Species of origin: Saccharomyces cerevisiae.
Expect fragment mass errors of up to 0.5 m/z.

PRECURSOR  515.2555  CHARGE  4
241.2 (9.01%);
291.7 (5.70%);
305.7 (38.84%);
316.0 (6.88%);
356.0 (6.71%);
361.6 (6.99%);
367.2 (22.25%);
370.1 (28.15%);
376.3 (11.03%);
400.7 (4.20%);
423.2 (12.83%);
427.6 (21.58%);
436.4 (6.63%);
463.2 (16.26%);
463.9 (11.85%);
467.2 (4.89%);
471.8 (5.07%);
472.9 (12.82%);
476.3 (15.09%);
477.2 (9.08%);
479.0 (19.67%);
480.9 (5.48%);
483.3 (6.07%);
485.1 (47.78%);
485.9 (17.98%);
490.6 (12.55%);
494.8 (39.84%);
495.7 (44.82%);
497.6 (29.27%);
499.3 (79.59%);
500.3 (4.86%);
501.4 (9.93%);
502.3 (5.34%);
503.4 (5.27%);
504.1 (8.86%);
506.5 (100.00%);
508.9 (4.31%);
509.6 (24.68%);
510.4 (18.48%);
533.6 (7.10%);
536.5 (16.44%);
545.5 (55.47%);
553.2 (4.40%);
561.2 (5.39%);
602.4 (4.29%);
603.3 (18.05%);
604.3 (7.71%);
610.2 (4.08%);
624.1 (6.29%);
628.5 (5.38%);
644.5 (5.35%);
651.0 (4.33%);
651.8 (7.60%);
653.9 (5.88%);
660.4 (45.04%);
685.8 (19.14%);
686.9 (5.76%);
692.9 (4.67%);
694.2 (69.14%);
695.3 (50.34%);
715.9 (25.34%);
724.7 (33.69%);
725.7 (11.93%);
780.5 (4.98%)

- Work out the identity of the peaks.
  376.3 -> y1+, 495.7 -> y6++, 545.5 -> y7++, 660.4 -> y9++, 724.7 -> y10++, 367.2 -> b1+, 241.2 -> b2++, 610.2 -> b3+, 305.7 -> b3++, 485.1 -> b6++, 653.9 -> b9++, 536.5 -> y7-H2O++, 463.2 -> b2-H2O+, 476.3 -> b6-H2O++, 427.6 -> y5++ or b5++, 603.3 -> b8++ or y8++

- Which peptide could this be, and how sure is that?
  (+229.16)-HNEEDDVHTQM(+15.99)TK(+229.16), 99%